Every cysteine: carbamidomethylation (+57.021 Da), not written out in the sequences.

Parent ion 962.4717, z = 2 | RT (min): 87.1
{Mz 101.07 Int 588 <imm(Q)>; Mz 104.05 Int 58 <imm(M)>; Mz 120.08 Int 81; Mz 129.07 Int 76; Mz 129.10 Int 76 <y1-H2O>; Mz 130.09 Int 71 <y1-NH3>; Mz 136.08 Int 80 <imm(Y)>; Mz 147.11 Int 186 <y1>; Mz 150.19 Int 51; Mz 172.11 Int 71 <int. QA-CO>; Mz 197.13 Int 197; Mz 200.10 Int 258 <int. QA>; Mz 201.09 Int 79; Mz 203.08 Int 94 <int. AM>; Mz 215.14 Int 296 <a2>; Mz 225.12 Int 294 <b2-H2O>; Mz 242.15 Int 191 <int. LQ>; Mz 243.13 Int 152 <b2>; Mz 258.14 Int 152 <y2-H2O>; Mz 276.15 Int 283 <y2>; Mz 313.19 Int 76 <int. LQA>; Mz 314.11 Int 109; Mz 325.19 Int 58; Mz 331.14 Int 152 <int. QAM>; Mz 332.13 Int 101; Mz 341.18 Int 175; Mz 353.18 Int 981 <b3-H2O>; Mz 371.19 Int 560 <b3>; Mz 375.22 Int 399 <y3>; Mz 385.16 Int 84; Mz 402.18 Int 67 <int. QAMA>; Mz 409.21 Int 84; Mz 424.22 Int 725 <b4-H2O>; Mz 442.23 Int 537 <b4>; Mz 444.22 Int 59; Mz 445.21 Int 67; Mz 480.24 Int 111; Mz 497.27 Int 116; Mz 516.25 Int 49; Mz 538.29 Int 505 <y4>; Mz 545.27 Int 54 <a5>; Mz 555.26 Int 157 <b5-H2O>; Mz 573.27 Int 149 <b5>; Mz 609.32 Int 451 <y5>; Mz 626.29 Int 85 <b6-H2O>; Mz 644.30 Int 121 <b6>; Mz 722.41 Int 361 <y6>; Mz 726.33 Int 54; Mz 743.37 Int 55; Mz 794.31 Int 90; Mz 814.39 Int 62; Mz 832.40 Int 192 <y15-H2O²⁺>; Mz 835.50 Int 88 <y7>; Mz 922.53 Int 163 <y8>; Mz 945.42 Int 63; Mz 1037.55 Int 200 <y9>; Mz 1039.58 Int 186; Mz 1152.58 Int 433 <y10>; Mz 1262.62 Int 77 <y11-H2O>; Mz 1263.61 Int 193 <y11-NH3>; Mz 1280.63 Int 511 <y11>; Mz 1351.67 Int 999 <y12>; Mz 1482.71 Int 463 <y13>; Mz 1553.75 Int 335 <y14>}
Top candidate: ELQAMAQDDSILAYVEK [high]
PTMs: none
Elemental formula: C83H134N20O30S
Calculated mass: 1922.9295 Da
Precursor error: -0.4 ppm
Share of listed intensity explained: 86%
Bonds covered: 15 of 16
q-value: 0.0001
Source protein: Malic enzyme (AXG93_473s1040, A0A176W3M0)
Residues: 593-609
Protein's organism: Marchantia polymorpha
Stretches of unproven order: E1-L2

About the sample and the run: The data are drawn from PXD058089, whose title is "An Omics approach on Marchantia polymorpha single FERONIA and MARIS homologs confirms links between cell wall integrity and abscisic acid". Organism(s): Marchantia polymorpha. Digestion was done with trypsin. Mass spectrometer Q Exactive Plus, fragmentation HCD.